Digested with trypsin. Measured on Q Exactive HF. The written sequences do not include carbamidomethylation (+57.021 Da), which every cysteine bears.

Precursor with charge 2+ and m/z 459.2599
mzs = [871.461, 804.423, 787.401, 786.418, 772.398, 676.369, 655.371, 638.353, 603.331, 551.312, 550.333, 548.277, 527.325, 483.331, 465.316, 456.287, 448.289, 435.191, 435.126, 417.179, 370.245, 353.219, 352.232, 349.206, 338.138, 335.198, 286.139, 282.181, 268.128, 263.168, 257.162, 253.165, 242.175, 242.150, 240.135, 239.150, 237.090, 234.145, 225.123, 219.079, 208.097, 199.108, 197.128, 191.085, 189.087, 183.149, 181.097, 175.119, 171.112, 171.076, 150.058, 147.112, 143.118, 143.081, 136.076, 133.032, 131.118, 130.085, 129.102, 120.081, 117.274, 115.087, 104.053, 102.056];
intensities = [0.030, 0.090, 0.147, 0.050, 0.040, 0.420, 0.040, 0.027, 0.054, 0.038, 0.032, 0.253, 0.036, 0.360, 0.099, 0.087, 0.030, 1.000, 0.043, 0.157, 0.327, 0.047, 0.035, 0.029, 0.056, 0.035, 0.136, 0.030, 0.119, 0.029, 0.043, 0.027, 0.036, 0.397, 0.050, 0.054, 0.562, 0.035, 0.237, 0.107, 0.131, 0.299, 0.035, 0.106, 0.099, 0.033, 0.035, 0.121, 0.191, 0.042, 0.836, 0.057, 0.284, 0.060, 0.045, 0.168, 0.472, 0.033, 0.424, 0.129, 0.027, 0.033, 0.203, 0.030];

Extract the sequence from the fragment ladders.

Precursor (2+) at m/z 459.2599: neutral mass 916.505 Da.

y ladder as read from the C-terminus, with water plus a proton (19.018) as the base:
y1 150.058: +131.040 = M
y2 237.090: +87.032 = S
y3 338.138: +101.048 = T
y4 435.191: +97.053 = P
y5 548.277: +113.086 = L/I
y6 676.369: +128.092 = K
y7 804.423: +128.054 = Q
From the last y ion to the intact peptide (MH+): 113.09 = L/I

From the N-terminus, the b series, with one proton (1.007) as its origin:
b2 242.150: +241.143 = a gap consistent with L/I + Q
b3 370.245: +128.095 = K
b4 483.331: +113.086 = L/I

Peptide: LQKLPTSM | calculated mass: 916.505 Da. The ladders do not distinguish L from I.

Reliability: 99%
Identified fragments: M immonium 104.053, y1+ 150.058, internal TS-H2O 171.076, internal PT-CO 171.112, internal PT-H2O 181.097, internal TS 189.087, internal PT 199.108, y2-H2O+ 219.079, b2-NH3+ 225.123, y2+ 237.090, b2+ 242.150, internal QK 257.162, internal PTS-H2O 268.128, b5-NH3++ 282.181, internal PTS 286.139, y3+ 338.138, b3-H2O+ 352.232, b3-NH3+ 353.219, b3+ 370.245, y4-H2O+ 417.179, y4+ 435.191, b4-H2O+ 465.316, b4+ 483.331, y5+ 548.277, y6+ 676.369, y7-H2O+ 786.418, y7-NH3+ 787.401, y7+ 804.423